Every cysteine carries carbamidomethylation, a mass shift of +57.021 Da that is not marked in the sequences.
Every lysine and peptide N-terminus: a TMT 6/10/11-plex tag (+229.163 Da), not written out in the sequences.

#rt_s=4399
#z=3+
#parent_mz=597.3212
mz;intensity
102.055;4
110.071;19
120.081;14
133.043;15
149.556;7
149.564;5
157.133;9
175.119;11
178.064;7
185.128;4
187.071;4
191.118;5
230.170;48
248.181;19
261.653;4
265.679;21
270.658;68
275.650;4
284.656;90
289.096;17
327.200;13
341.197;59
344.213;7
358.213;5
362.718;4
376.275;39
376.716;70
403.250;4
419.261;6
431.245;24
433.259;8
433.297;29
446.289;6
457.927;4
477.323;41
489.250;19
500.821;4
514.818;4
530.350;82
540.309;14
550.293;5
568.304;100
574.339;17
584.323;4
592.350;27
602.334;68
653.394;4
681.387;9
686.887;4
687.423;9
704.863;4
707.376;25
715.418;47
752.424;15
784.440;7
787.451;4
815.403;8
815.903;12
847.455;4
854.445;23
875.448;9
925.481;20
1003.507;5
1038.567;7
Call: DGSLICQAGEPGK
Confidence: 99%
Alternatives: n/a
Modified residues: only the fixed ones
Formula: C70[13C]8H130N18[15N]2O25S
Error: -1.6 ppm
Share of listed intensity explained: 34%
Bond coverage: 8 of 12
Precursor neutral mass: 1788.942 Da
Matched peaks: 376.275 y1; 433.297 y2; 530.350 y3; 265.679 y3^2; 787.451 y6; 489.250 b3; 602.334 b4; 715.418 b5; 875.448 b6; 1003.507 b7; 584.323 b4-18; 574.339 a4; 687.423 a5; 847.455 a6; 102.055 immonium E; 133.043 immonium C(cam); 230.170 tag ion
Further peaks fit a co-eluting peptide: NSHIAIAFDDTK [z=3] - 431.245 b2; 477.323 y2; 568.304 b3; 592.350 y3; 681.387 b4; 707.376 y4; 752.424 b5; 854.445 y5; 925.481 y6; 1038.567 y7

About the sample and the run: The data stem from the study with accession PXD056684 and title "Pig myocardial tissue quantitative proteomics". Species sampled: Sus scrofa domesticus. The sample: strain: Large White; material: myocardial tissue. Peptides were generated by digestion with trypsin. The measurements used Orbitrap Fusion as the mass spectrometer and HCD for fragmentation.